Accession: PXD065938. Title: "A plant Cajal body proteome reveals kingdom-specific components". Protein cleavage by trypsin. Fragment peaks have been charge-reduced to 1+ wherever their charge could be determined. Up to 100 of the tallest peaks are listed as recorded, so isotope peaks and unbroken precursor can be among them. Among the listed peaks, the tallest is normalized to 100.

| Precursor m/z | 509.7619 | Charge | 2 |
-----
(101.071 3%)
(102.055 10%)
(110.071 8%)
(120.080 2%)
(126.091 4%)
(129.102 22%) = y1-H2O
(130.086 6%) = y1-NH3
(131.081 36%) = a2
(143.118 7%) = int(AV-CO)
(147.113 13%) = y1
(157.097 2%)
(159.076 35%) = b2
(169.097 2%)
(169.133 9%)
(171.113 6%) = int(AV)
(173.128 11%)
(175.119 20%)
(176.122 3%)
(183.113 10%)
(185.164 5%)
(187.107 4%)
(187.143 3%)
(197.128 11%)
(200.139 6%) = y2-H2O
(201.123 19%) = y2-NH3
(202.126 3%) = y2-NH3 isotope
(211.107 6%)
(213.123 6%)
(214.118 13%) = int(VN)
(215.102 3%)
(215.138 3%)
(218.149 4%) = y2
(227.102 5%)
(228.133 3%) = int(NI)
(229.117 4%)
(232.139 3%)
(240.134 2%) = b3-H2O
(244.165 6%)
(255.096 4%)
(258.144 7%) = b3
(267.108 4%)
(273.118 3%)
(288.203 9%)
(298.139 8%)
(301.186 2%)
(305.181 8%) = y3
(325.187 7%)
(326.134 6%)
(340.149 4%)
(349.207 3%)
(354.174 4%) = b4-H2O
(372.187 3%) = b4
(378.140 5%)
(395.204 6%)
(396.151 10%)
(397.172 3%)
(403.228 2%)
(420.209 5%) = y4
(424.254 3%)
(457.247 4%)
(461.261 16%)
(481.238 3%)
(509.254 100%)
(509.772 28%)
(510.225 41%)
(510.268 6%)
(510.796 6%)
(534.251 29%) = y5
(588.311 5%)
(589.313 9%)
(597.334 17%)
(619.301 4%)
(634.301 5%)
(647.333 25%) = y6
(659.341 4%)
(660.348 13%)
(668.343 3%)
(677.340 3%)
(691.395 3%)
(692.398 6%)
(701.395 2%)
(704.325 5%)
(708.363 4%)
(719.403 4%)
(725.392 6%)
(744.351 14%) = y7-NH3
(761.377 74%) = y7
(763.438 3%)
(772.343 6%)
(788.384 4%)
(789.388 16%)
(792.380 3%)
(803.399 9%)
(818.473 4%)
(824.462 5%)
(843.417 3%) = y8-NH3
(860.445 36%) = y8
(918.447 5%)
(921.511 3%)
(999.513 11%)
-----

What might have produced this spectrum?
SAVNINDSAK (99%)

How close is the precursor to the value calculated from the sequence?
m/z calculated: 509.7618. Resulting error: +0.2 ppm.

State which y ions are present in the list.
y1, y2, y3, y4, y5, y6, y7 and y8.

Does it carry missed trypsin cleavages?
No missed cleavages.

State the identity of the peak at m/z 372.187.
Ion: b4. m/z: 372.187. Corresponds to the first 4 residues (SAVN), charge 1+.